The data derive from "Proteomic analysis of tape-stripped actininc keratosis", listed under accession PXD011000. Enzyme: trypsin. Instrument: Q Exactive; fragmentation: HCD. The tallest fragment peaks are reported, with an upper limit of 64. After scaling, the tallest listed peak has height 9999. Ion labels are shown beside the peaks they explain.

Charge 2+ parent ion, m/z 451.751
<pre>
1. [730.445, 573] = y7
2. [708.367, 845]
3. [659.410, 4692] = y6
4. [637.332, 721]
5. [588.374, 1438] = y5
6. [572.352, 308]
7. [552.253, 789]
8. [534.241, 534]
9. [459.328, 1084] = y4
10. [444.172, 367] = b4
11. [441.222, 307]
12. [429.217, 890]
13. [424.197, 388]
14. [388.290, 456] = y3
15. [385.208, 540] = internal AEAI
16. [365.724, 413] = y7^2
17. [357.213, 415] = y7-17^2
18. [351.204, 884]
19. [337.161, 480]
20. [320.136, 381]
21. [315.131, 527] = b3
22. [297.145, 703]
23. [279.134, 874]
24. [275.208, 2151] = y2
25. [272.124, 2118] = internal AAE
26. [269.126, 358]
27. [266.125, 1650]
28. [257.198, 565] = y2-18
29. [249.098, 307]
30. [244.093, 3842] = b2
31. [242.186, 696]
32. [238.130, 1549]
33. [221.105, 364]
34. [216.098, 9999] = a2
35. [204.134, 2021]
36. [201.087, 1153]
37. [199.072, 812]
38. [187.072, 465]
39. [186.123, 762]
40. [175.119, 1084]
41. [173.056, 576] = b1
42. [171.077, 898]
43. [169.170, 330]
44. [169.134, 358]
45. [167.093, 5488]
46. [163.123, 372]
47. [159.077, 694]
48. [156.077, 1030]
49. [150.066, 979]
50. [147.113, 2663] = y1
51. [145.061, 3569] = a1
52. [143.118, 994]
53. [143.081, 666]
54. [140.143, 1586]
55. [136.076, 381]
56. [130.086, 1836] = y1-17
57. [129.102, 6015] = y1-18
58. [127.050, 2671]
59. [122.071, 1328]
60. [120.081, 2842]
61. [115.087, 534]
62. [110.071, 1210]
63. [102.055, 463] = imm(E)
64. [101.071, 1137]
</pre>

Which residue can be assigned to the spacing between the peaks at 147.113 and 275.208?
Gap of 128.095 observed, consistent with residue mass 128.095 for lysine (K).

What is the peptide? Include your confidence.
(cam)-DAAEAIKK
Reliability: 85%
Runners-up: D(cam)AAEAIKK (5%)